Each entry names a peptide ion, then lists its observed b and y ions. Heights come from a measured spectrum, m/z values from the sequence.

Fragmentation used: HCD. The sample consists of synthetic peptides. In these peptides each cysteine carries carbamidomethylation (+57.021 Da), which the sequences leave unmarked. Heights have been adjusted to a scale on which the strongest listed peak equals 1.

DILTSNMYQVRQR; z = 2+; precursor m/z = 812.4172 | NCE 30
[175.12]=0.156[y1] [229.12]=0.275[b2] [303.18]=0.075[y2] [342.20]=0.096[b3]
[425.24]=0.046[y6++] [443.25]=0.088[b4] [490.76]=0.037[y7++] [591.30]=0.042[y9++]
[641.82]=0.053[y10++] [698.36]=0.102[y11++] [754.90]=1.000[y12++] [775.37]=0.076[b7]
[1165.56]=0.091[b10] [1181.58]=0.064[y9] [1282.63]=0.046[y10] [1321.66]=0.057[b11]
[1449.72]=0.060[b12]

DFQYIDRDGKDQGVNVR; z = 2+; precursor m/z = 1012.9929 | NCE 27
[175.12]=0.125[y1] [391.16]=0.052[b3] [554.22]=0.051[b4] [622.33]=0.796[y11++]
[672.38]=1.000[y6] [679.84]=0.065[y12++] [787.41]=0.059[y7] [938.44]=0.051[b7]
[955.48]=0.793[y16++] [972.52]=0.358[y9] [1053.46]=0.283[b8] [1087.55]=0.078[y10]
[1238.58]=0.075[b10] [1353.61]=0.608[b11]

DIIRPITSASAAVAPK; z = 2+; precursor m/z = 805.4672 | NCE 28
[147.11]=0.090[y1] [229.12]=0.026[b2] [244.17]=1.000[y2] [315.20]=0.333[y3]
[342.20]=0.010[b3] [414.27]=0.045[y4] [484.28]=0.029[b9++] [485.31]=0.027[y5]
[498.30]=0.066[b4] [527.80]=0.073[b10++] [563.32]=0.093[b11++] [598.84]=0.337[b12++]
[648.37]=0.087[b13++] [683.89]=0.036[b14++] [691.41]=0.017[y14++] [708.44]=0.013[b6]
[747.95]=0.201[y15++] [809.49]=0.021[b7] [896.52]=0.011[b8] [967.56]=0.028[b9]
[1054.59]=0.021[b10] [1112.63]=0.053[y12] [1125.63]=0.041[b11] [1196.66]=0.138[b12]
[1268.73]=0.025[y13] [1295.73]=0.147[b13] [1366.77]=0.368[b14]

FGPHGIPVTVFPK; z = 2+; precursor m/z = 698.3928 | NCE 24
[147.11]=0.092[y1] [205.10]=0.049[b2] [244.17]=1.000[y2] [302.15]=0.018[b3]
[391.23]=0.346[y3] [439.21]=0.233[b4] [453.75]=0.061[b9++] [490.30]=0.026[y4]
[496.23]=0.125[b5] [503.28]=0.096[b10++] [547.82]=0.067[y10++] [576.81]=0.023[b11++]
[591.35]=0.048[y5] [596.35]=0.512[y11++] [609.31]=0.657[b6] [624.86]=0.258[y12++]
[787.47]=0.643[y7] [805.44]=0.055[b8] [900.56]=0.086[y8] [906.48]=0.081[b9]
[957.58]=0.428[y9] [1005.55]=0.282[b10] [1094.64]=0.089[y10] [1152.62]=0.721[b11]

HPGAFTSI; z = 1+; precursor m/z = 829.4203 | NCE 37
[132.10]=0.011[y1] [219.13]=0.068[y2] [235.12]=1.000[b2] [292.14]=0.050[b3]
[320.18]=0.020[y3] [363.18]=0.053[b4] [467.25]=0.007[y4] [510.25]=0.027[b5]
[611.29]=0.010[b6] [692.36]=0.056[y7] [698.33]=0.136[b7]

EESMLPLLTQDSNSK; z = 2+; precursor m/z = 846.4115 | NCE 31
[147.11]=0.008[y1] [234.14]=0.013[y2] [259.09]=0.077[b2] [346.12]=0.202[b3]
[348.19]=0.017[y3] [435.22]=0.059[y4] [477.16]=0.072[b4] [550.25]=0.066[y5]
[551.79]=0.089[y10++] [590.25]=0.036[b5] [608.33]=0.021[y11++] [678.31]=0.070[y6]
[687.30]=0.005[b6] [779.35]=0.185[y7] [800.39]=0.004[b7] [892.44]=0.138[y8]
[913.47]=0.003[b8] [1005.52]=0.052[y9] [1102.57]=1.000[y10] [1215.66]=0.087[y11]
[1346.70]=0.013[y12] [1433.73]=0.028[y13]

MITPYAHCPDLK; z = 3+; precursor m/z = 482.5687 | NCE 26
[147.11]=0.060[y1] [245.13]=0.211[b2] [260.20]=0.365[y2] [346.18]=0.074[b3]
[385.19]=0.011[y6++] [420.71]=0.011[y7++] [472.28]=0.068[y4] [502.24]=0.087[y8++]
[550.76]=0.614[y9++] [601.29]=1.000[y10++] [632.31]=0.084[y5] [657.83]=0.165[y11++]
[769.37]=0.071[y6] [840.40]=0.080[y7] [1003.47]=0.064[y8] [1100.52]=0.056[y9]

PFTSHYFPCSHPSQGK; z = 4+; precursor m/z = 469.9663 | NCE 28
[147.11]=0.104[y1] [204.13]=0.070[y2] [245.13]=0.063[b2] [258.64]=0.218[y5++]
[285.64]=0.203[b5++] [333.16]=0.070[y9+++] [367.17]=0.320[b6++] [382.18]=0.040[y10+++]
[419.22]=0.080[y4] [440.70]=0.115[b7++] [450.70]=0.075[y8++] [454.53]=0.098[b11+++]
[482.22]=0.148[y12+++] [499.23]=1.000[y9++] [511.23]=0.083[y13+++] [516.28]=0.477[y5]
[544.91]=0.344[y14+++] [570.27]=0.272[b5] [572.76]=0.310[y10++] [593.94]=0.665[y15+++]
[653.34]=0.083[y6] [654.30]=0.099[y11++] [733.33]=0.084[b6] [740.37]=0.052[y7]
[766.34]=0.059[y13++] [880.40]=0.048[b7] [900.40]=0.036[y8] [997.45]=0.069[y9]

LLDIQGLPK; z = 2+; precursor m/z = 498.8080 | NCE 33
[147.11]=0.050[y1] [227.18]=0.266[b2] [244.17]=0.550[y2] [328.21]=0.015[y6++]
[342.20]=0.203[b3] [357.25]=0.036[y3] [414.27]=0.157[y4] [442.27]=0.020[y8++]
[455.29]=0.008[b4] [542.33]=0.143[y5] [640.37]=0.042[b6] [655.41]=0.189[y6]
[770.44]=1.000[y7] [883.52]=0.246[y8]